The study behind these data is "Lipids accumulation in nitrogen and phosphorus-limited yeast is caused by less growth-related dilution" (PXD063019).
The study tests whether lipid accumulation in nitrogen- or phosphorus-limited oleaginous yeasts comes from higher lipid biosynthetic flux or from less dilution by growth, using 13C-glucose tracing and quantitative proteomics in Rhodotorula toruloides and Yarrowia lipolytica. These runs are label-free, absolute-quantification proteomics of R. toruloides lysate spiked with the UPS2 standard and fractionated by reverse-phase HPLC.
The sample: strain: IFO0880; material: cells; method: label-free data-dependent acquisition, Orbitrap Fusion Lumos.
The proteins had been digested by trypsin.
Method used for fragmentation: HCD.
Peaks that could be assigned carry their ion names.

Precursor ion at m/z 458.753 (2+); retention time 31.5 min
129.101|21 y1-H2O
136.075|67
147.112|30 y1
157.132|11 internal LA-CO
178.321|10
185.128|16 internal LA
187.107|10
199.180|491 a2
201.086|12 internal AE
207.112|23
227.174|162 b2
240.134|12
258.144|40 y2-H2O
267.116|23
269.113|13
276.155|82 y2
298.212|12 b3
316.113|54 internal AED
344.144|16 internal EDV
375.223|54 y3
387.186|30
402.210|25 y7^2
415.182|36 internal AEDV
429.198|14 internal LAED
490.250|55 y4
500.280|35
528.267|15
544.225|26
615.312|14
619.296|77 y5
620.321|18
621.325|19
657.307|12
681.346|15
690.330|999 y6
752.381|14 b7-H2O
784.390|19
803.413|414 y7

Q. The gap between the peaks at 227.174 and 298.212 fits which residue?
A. Between the peaks lies a gap of 71.038, matching alanine (A), for which the residue mass is 71.037.

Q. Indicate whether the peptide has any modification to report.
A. No, there is none to report.

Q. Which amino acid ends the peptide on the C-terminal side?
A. K, that is, lysine.

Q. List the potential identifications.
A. {"ILAEDVEK": "99%"}

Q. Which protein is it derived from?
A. Acetyltransferase component of pyruvate dehydrogenase complex (RHTO0S_08e01816g, A0A061B0V2, Rhodotorula toruloides), residues 301 to 308; it is shared, with other genes numbering 3.

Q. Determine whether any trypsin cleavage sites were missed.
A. Zero missed sites.

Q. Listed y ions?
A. y1, y2, y3, y4, y5, y6 and y7.